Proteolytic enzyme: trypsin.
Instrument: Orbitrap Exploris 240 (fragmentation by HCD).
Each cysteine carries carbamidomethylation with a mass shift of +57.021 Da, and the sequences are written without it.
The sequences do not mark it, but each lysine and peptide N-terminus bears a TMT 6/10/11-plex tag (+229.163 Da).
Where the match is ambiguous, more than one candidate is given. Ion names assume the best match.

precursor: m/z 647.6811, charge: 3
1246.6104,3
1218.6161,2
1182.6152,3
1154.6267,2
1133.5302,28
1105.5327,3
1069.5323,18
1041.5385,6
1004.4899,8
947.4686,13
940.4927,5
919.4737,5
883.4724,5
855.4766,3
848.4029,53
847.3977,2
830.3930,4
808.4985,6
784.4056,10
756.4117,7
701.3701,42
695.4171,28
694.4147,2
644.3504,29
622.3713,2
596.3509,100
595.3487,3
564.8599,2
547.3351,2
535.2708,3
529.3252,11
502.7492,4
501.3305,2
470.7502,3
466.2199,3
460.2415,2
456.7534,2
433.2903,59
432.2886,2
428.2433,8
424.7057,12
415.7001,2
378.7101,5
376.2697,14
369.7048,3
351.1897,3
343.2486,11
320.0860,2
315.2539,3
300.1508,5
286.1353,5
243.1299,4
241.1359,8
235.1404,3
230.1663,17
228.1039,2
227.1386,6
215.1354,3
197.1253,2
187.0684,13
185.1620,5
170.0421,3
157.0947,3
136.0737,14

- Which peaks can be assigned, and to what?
  376.2697 = y1; 433.2903 = y2; 596.3509 = y3; 695.4171 = y4; 808.4985 = y5; 343.2486 = b1; 529.3252 = b2; 644.3504 = b3; 701.3701 = b4; 848.4029 = b5; 947.4686 = b6; 1004.4899 = b7; 1133.5302 = b8; 1246.6104 = b9; 784.4056 = b5-CH4SO; 830.3930 = b5-H2O; 883.4724 = b6-CH4SO; 940.4927 = b7-CH4SO; 1069.5323 = b8-CH4SO; 1182.6152 = b9-CH4SO; 315.2539 = a1; 501.3305 = a2; 919.4737 = a6; 1105.5327 = a8; 1218.6161 = a9; 157.0947 = internal VG; 187.0684 = internal GE; 215.1354 = internal EL-CO; 243.1299 = internal EL; 286.1353 = internal VGE; 300.1508 = internal GEL; 320.0860 = internal N[Deamidated]GM[Oxidation]; 136.0737 = immonium Y; 230.1663 = intact tag

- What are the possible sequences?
  IWN[Deamidated]GM[Oxidation]VGELVYGK
Chance of being right: 99%
Alternatives: none close